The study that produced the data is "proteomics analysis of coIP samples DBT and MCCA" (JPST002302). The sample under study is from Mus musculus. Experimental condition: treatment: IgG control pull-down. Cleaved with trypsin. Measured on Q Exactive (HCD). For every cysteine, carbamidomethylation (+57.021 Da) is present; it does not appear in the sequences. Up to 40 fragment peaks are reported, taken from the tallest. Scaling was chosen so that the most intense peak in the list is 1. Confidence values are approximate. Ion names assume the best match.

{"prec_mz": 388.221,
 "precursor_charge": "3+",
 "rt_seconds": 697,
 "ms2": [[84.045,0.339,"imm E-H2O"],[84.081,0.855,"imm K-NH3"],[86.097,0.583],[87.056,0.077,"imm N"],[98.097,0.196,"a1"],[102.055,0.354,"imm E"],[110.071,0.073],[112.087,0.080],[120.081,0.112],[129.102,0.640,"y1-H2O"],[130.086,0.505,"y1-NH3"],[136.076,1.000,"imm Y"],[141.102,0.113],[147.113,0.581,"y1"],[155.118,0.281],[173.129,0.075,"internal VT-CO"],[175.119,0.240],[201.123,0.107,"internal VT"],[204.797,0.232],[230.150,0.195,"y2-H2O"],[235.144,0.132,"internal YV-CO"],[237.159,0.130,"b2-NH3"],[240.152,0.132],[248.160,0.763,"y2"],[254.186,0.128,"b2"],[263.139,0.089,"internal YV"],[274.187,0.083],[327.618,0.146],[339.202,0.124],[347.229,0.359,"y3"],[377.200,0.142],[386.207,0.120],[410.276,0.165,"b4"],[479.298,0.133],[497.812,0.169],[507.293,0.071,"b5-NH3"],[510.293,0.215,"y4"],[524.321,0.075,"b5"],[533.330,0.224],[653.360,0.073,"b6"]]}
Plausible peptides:
* [Delta:H(2)C(2)]-VKVGNEYVTK: 0.85
Explained intensity: 70%; Bonds covered: 7 of 9; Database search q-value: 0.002; Precursor neutral mass: 1161.641 Da; Stretches of unproven order: V1-K2, V3-G4